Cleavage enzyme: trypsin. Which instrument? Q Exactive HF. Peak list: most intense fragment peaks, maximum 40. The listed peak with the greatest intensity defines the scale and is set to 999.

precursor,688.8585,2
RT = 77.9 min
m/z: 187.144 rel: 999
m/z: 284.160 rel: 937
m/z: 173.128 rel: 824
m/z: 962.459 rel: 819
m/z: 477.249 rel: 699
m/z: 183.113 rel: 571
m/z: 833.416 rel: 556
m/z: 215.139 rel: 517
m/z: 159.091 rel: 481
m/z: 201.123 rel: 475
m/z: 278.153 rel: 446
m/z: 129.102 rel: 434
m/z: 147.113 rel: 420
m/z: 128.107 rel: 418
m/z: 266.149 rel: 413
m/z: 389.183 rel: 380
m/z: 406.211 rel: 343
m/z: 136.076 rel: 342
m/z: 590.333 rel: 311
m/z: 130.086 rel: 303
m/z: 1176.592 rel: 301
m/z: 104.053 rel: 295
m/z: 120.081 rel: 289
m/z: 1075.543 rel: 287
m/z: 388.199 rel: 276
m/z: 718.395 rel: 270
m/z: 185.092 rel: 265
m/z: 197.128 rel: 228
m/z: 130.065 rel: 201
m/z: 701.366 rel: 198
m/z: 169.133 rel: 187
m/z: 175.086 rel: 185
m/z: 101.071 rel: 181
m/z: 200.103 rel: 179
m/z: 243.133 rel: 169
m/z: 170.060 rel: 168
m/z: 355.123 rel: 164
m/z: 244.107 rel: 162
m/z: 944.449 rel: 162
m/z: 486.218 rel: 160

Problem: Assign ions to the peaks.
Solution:
147.113 → y1 +K
278.153 → y2 +M
406.211 → y3 +Q
477.249 → y4 +A
590.333 → y5 +L
718.395 → y6 +Q
833.416 → y7 +D
962.459 → y8 +E
1075.543 → y9 +L
1176.592 → y10 +T
201.123 → b2 +VT
129.102 → y1-H2O
130.086 → y1-NH3
388.199 → y3-H2O
389.183 → y3-NH3
701.366 → y6-NH3
944.449 → y8-H2O
183.113 → b2-H2O
284.160 → b3-H2O
173.128 → a2
187.144 → internal TL-CO
197.128 → internal TL-H2O
200.103 → internal AQ
215.139 → internal TL
243.133 → internal LE
486.218 → internal LEDQ
101.071 → imm. Q
104.053 → imm. M

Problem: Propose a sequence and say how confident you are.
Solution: VTTLEDQLAQMK - secure

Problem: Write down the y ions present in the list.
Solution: y1, y2, y3, y4, y5, y6, y7, y8, y9 and y10.